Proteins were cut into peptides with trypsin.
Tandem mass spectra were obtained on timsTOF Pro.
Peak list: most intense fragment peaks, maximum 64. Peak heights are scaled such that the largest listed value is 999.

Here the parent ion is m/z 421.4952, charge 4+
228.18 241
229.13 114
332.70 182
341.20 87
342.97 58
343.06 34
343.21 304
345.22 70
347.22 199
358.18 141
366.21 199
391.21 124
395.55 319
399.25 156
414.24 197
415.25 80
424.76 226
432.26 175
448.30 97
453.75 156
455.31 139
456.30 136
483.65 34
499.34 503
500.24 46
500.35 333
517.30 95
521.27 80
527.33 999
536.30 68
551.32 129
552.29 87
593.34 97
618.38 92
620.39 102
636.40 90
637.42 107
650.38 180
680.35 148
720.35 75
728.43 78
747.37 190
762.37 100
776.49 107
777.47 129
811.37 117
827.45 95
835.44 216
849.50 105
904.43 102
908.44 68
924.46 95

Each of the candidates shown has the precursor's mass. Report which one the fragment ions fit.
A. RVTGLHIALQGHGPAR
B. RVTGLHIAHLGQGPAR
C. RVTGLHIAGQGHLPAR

Option C, RVTGLHIAGQGHLPAR. b and y ions matched in the spectrum: 8 for A, 8 for B and 12 for C.

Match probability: 0.99
Peak assignments:
* 343.21 = y3+
* 456.30 = y4+
* 593.34 = y5+
* 650.38 = y6+
* 835.44 = y8+
* 453.75 = y9++
* 414.24 = b4+
* 527.33 = b5+
* 332.70 = b6++
* 777.47 = b7+
* 424.76 = b8++
* 517.30 = b10++
* 229.13 = y2-NH3+
* 228.18 = a2+
* 499.34 = a5+